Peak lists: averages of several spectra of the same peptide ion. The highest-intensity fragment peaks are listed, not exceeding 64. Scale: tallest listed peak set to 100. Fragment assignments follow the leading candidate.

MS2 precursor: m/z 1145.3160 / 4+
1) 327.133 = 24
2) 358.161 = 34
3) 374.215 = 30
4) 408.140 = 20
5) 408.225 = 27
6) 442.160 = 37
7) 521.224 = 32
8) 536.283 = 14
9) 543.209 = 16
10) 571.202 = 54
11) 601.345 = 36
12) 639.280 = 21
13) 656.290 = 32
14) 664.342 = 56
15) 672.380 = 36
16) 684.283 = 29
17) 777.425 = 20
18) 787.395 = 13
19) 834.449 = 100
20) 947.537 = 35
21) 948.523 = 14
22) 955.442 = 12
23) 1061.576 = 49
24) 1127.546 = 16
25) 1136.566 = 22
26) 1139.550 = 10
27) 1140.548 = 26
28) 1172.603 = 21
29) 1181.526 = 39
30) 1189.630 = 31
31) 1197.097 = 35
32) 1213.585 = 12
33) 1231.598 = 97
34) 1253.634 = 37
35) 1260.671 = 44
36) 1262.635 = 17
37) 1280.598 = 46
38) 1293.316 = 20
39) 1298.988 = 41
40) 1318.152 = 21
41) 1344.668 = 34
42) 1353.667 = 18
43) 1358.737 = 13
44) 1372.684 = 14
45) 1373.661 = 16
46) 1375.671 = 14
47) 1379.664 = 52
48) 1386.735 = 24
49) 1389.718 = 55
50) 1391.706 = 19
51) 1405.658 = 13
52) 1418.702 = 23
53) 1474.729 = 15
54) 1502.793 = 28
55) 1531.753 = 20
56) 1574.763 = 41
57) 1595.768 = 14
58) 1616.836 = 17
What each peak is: y4 = 408.225, y5 = 536.283, y7 = 664.342, y8 = 777.425, y9 = 834.449, y10 = 947.537, y11 = 1061.576, y12 = 1189.630, y13 = 1260.671, y14 = 1389.718, y15 = 1502.793, y36+++ = 1298.988, b2 = 327.133, b3 = 442.160, b4 = 571.202, b5 = 684.283, y12-NH3 = 1172.603, y14-NH3 = 1372.684, a4 = 543.209, a5 = 656.290, DEL internal = 358.161, YDE internal = 408.140, YDEL internal = 521.224
Peptide matches: {"YYDELPTEGNEHGQAFRDVELEKELLIEAQNLGLGAQFGGK": 0.90}
Modifications: none
Cleavages seen: 15 of 40
Protein match: Fumarate hydratase class I, aerobic (fumA, P0AC33)
Protein's organism: Escherichia coli
Order not shown by the fragments: P6-L26, G35-A36, F38-K41

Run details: Species of origin: Escherichia coli. For these spectra the fragmentation method was HCD.